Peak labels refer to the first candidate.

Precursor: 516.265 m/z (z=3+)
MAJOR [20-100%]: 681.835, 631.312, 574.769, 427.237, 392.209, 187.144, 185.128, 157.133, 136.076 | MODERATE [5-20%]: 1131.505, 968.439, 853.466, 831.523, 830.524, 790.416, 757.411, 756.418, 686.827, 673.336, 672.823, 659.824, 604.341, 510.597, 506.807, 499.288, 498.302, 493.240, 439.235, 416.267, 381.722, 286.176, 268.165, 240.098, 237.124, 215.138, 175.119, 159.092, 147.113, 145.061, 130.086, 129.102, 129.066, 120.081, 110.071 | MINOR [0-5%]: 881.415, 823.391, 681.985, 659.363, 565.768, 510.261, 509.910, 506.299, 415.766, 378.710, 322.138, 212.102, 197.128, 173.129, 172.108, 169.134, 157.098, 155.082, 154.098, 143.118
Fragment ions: 175.119 y1 +R; 392.209 y6^2+; 493.240 y8^2+ +SD; 574.769 y9^2+ +Y; 631.312 y10^2+ +L; 681.835 y11^2+ +T; 185.128 b2 +AL; 286.176 b3 +T; 881.415 y7-17; 968.439 y8-17; 1131.505 y9-17; 565.768 y9-18^2+; 672.823 y11-18^2+; 268.165 b3-18; 157.133 a2; 510.261 parent-18^3+; 187.144 internal-LT-28; 197.128 internal-LT-18; 215.138 internal-LT; 136.076 imm. Y; 510.597 parent-18^3+ M+1
Rank 1: ALTLYSDRYTTSR
Confidence: confident, 99%
Share of listed intensity explained: 57%
Order taken from the database: A1-L2, S6-D7, R8-S12

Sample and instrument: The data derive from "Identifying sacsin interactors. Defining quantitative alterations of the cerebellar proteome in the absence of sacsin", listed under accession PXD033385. The study covers Homo sapiens and Mus musculus. Conditions of this sample: strain: C57BL/6; material: cerebellum; genotype: wild type; extract: whole tissue lysate (8 M urea); method: Orbitrap Exploris 480. The peptides come from proteins digested with trypsin. Peptide fragmentation: HCD.